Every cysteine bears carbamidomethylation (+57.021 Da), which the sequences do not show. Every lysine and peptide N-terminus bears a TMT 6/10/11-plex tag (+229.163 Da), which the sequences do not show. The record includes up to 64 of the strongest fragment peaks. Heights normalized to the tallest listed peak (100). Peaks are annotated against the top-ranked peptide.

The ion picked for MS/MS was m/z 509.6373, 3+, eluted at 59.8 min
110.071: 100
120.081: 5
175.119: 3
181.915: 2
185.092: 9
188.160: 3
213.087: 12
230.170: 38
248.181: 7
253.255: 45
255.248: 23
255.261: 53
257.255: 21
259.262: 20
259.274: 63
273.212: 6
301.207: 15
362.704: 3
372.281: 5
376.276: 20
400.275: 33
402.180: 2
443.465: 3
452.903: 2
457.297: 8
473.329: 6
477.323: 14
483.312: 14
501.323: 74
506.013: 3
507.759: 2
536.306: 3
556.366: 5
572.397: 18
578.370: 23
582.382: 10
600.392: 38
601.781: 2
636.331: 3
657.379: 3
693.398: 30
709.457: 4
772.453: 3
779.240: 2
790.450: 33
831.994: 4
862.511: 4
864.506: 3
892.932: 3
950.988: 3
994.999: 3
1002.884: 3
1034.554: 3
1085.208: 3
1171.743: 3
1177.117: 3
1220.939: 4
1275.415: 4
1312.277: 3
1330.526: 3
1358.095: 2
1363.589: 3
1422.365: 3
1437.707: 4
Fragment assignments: imm. H at 110.071 | b3 at 501.323 | whole tag at 230.170 | b4 at 600.392 | b2 at 400.275 | y5 at 790.450 | y4 at 693.398 | y3 at 578.370 | y1 at 376.276 | a4 at 572.397 | b1 at 301.207 | b3-H2O at 483.312 | y2 at 477.323 | internal PD at 213.087 | b4-H2O at 582.382 | internal PD-CO at 185.092 | a1 at 273.212 | a3 at 473.329 | a2 at 372.281
Ranked matches:
- AVTVHPDTTK, secure, 99%
Modifications: only the fixed ones; Chemical formula: C62[13C]8H117N15[15N]2O20; Monoisotopic mass: 1525.8870 Da; Mass error: +2.0 ppm; Share of listed intensity explained: 59%; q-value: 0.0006; Measured neutral mass: 1525.890 Da

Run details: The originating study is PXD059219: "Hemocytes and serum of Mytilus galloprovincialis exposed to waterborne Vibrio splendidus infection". This sample is of Mytilus galloprovincialis origin. Sample details: run type: fraction series; material: hemocytes; tmt mix: 5 control and 5 Vibrio splendidus infected pools; fraction: high pH fraction 5. enzyme=trypsin. Acquisition was done on LTQ Orbitrap Elite.